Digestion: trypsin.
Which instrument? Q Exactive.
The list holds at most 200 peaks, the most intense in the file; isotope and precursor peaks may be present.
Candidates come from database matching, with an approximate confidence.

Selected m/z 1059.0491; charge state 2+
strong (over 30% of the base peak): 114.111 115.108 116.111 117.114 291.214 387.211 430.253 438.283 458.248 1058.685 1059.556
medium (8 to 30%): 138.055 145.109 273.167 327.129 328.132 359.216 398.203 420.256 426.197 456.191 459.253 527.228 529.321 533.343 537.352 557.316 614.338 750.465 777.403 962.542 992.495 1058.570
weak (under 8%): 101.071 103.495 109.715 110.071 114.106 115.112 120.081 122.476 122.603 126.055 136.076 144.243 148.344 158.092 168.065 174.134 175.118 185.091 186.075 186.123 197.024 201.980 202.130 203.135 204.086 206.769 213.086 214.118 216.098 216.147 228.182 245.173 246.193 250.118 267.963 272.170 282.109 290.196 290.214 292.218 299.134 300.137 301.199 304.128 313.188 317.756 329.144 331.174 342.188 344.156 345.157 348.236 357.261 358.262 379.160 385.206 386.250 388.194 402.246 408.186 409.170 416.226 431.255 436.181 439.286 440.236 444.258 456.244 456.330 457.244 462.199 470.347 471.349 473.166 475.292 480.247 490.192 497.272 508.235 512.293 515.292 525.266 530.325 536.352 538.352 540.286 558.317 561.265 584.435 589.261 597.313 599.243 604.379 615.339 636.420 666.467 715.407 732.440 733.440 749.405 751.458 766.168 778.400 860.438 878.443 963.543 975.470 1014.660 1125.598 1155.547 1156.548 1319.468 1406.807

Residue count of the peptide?
17 residues long.

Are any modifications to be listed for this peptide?
Yes, this peptide carries an iTRAQ 4-plex tag on the N-terminus and an iTRAQ 4-plex tag on K17.

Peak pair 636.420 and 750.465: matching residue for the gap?
The step is 114.045; asparagine (N) has residue mass 114.043 and matches it.

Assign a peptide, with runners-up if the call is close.
#1 [+144.1021]-GANAVGYTNYPDNVVFK[+144.1021], confident

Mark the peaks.
458.248 -> b4, 387.211 -> b3, 438.283 -> y2, 291.214 -> y1, 116.111 -> reporter, 115.108 -> reporter, 117.114 -> reporter, 430.253 -> a4, 114.111 -> reporter, 557.316 -> b5, 537.352 -> y3, 614.338 -> b6, 327.129 -> PDN internal, 962.542 -> y7, 426.197 -> PDNV internal, 145.109 -> whole tag, 750.465 -> y5, 777.403 -> b7, 459.253 -> b4 isotope, 529.321 -> a5, 992.495 -> b9, 359.216 -> a3, 273.167 -> b2, 136.076 -> immonium Y, 439.286 -> y2 isotope, 202.130 -> b1, 245.173 -> a2, 963.543 -> y7 isotope, 749.405 -> a7, 213.086 -> PD internal, 525.266 -> PDNVV internal, 860.438 -> b8-H2O, 174.134 -> a1, 636.420 -> y4, 538.352 -> y3 isotope, 292.218 -> y1 isotope, 216.098 -> TN internal, 975.470 -> b9-NH3, 431.255 -> a4 isotope, 1155.547 -> b10, 615.339 -> b6 isotope, 540.286 -> b5-NH3, 440.236 -> b4-H2O, 115.112 -> reporter, 1125.598 -> y8, 1156.548 -> b10 isotope, 120.081 -> immonium F, 214.118 -> NV internal, 558.317 -> b5 isotope, 490.192 -> NYPD internal, 329.144 -> DNV internal, 186.123 -> NV-CO internal, 114.106 -> reporter, 530.325 -> a5 isotope, 597.313 -> b6-NH3, 778.400 -> b7 isotope, 379.160 -> YTN internal, 436.181 -> GYTN internal, 878.443 -> b8, 203.135 -> b1 isotope, 313.188 -> NVV internal, 185.091 -> PD-CO internal

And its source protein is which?
Pyruvate carboxylase, mitochondrial (Pc, Q05920), residues 645 to 661; it is shared, with other genes numbering 1.

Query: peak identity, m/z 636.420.
The signal at m/z 636.420 is annotated y4: the last 4 residues (VVFK), charge 1+.

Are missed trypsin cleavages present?
The peptide contains none.